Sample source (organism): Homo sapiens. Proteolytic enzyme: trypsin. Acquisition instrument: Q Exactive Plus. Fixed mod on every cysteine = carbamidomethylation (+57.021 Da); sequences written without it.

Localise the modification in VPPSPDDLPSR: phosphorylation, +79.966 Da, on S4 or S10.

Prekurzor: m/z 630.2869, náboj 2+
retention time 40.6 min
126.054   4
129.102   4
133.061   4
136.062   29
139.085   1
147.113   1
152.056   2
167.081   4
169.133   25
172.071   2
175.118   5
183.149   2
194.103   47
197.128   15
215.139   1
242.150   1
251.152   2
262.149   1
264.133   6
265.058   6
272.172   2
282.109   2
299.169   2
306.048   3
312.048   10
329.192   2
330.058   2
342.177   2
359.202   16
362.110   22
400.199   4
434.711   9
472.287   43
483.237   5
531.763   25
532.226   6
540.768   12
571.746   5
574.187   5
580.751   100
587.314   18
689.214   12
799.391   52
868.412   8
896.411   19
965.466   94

S4 is the modified position, so the peptide reads VPPS[Phospho]PDDLPSR. Take y4 at 472.287, y5 at 587.314 and y7 at 799.391: this evidence fits S4 and not S10.

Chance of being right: 99%
Explained peaks: 169.133 is a2, 175.118 is y1, 197.128 is b2, 262.149 is y2, 265.058 is int. PS[Phospho], 342.177 is y3-NH3, 359.202 is y3, 362.110 is int. PPS[Phospho], 400.199 is y7 2+, 434.711 is y8-H3PO4 2+, 472.287 is y4, 483.237 is y9-H3PO4 2+, 531.763 is y10-H3PO4 2+, 532.226 is y9 2+, 571.746 is y10-H2O 2+, 574.187 is int. PPS[Phospho]PD, 580.751 is y10 2+, 587.314 is y5, 689.214 is int. PPS[Phospho]PDD, 799.391 is y7, 868.412 is y8-H3PO4, 965.466 is y9-H3PO4